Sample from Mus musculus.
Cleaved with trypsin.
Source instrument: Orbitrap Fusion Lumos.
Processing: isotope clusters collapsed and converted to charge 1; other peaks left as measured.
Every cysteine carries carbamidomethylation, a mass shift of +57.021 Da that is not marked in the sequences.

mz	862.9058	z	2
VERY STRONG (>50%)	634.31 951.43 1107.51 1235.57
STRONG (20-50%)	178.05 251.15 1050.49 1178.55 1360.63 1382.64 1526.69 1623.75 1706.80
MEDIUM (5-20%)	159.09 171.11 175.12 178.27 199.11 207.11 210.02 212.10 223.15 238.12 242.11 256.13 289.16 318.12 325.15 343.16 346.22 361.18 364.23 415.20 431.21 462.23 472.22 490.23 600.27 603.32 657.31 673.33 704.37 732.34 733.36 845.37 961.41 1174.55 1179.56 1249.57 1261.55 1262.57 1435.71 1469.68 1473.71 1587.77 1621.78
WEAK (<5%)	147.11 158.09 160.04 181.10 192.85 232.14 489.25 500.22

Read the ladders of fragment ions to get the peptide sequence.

In neutral form, the 2+ precursor at m/z 862.9058 has a mass of 1723.797 Da.

y fragments, read from the C-terminus, starting with one water and one proton (19.018):
y1 175.12: +156.10 = R
y2 232.14: +57.02 = G
y3 289.16: +57.02 = G
y(n) 603.32: +314.16 = a gap that may be K + W (this step gives no order)
y(n) 704.37: +101.05 = T
y(n) 951.43: +247.06 = a gap that may be C(+57.02) + S (this step gives no order)
y(n) 1050.49: +99.06 = V
y(n) 1107.51: +57.02 = G
y(n) 1178.55: +71.04 = A
y(n) 1235.57: +57.02 = G
y(n) 1382.64: +147.07 = F
y(n) 1469.68: +87.04 = S
y(n) 1526.69: +57.01 = G
y(n) 1623.75: +97.06 = P
Last y ion to MH+: 101.05 = T

Stepping through the b ions from the N-terminus, beginning from a proton (1.007):
b2 199.11: +198.10 = a gap that may be P + T (this step gives no order)
b3 256.13: +57.02 = G
b4 343.16: +87.03 = S
b5 490.23: +147.07 = F

From these steps alone: TPGSFGAGV[247.06]T[314.16]GGR.

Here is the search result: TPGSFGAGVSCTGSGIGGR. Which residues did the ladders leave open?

SC(+57.02) weighs 247.063, for the gap of 247.06.
GSGI weighs 314.159, for the gap of 314.16.
Calculated mass 1723.795 Da; observed 1723.797 Da.

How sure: 0.99
Fragment matches:
175.12 → y1 +R
232.14 → y2 +G
289.16 → y3 +G
603.32 → y7
704.37 → y8 +T
951.43 → y10 +SC
1050.49 → y11 +V
1107.51 → y12 +G
1178.55 → y13 +A
1235.57 → y14 +G
1382.64 → y15 +F
1469.68 → y16 +S
1526.69 → y17 +G
1623.75 → y18 +P
199.11 → b2 +TP
256.13 → b3 +G
343.16 → b4 +S
490.23 → b5 +F
158.09 → y1-17
181.10 → b2-18
238.12 → b3-18
325.15 → b4-18
472.22 → b5-18
600.27 → b7-18
171.11 → a2
462.23 → a5
242.11 → internal-PGS